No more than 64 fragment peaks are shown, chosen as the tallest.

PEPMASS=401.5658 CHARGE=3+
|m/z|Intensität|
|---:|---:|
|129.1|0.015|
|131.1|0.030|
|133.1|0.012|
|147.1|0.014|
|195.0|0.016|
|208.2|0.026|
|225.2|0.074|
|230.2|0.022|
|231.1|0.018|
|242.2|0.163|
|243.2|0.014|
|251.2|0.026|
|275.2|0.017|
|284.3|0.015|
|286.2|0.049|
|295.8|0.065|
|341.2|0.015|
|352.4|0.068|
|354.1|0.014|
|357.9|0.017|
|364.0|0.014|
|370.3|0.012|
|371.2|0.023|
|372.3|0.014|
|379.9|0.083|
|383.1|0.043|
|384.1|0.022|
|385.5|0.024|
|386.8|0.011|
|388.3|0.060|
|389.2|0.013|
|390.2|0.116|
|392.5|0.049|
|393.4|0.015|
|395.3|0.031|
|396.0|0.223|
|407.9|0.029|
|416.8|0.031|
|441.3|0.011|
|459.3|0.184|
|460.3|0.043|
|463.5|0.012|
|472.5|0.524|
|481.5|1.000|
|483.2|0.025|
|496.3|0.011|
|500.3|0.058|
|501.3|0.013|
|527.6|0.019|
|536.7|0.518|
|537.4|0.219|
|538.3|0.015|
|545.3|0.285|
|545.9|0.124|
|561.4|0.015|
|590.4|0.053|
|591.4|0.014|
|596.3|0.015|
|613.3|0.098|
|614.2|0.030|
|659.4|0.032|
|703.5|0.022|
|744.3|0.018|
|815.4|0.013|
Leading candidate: LQEELMALKK
Match probability: 99%
Modifications: none; Calculated monoisotopic mass: 1201.6740 Da; Share of listed intensity explained: 59%; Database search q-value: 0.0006; Source protein: Keratin, type I cytoskeletal 9 (KRT9, P35527); Position in protein: 281-290; Measured neutral mass: 1201.676 Da; Order not shown by the fragments: L8-K10
Fragment annotation: 225.2 -> b2-NH3 | 230.2 -> y4²⁺ | 242.2 -> b2 | 295.8 -> y5²⁺ | 352.4 -> y6²⁺ | 371.2 -> b3 | 388.3 -> y3 | 389.2 -> y3 13C | 416.8 -> y7²⁺ | 459.3 -> y4 | 460.3 -> y4 13C | 472.5 -> y8-H2O²⁺ | 481.5 -> y8²⁺ | 483.2 -> b4-NH3 | 500.3 -> b4 | 501.3 -> b4 13C | 545.3 -> y9²⁺ | 590.4 -> y5 | 591.4 -> y5 13C | 613.3 -> b5 | 614.2 -> b5 13C | 703.5 -> y6

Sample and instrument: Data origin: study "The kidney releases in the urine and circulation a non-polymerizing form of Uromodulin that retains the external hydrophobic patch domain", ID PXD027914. The sample is from Homo sapiens. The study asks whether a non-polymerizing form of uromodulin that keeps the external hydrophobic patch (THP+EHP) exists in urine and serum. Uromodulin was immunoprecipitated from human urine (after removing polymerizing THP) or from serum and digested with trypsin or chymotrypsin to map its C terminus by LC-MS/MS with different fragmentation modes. Recorded for this sample: method: Orbitrap Fusion Lumos, trypsin digest, CID. Protein digestion was performed with trypsin. The method of fragmentation was CID. Low-resolution MS/MS; allow 0.5 m/z on fragment masses.